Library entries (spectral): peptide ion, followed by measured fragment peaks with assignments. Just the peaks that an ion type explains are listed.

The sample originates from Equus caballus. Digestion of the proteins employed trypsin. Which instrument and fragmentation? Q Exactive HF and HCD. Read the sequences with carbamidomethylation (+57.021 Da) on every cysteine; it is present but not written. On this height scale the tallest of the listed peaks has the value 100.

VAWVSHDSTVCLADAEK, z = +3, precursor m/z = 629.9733
130.087;29[y1-NH3+]  133.044;26[imm C(cam)]  143.119;88[a2+]  147.113;51[y1+]  159.092;95[imm W]  171.113;54[b2+]
225.100;30[int SH]  246.128;22[int CL-CO]  274.124;13[int CL]  276.158;26[y2+]  324.170;13[int VSH]  340.126;16[int SHD]
347.194;46[y3+]  357.194;14[b3+]  462.223;39[y4+]  533.258;76[y5+]  646.343;53[y6+]  716.824;32[y13++]
766.359;14[y14++]  766.861;14[y14++ M+1]  806.373;100[y7+]  850.890;13[y15-NH3++]  859.397;30[y15++]  894.911;25[y16++]
905.438;20[y8+]  965.450;39[b9-H2O+]  983.462;34[b9+]  1093.518;22[y10+]  1208.545;41[y11+]  1432.645;20[y13+]
Chance of being right: 99%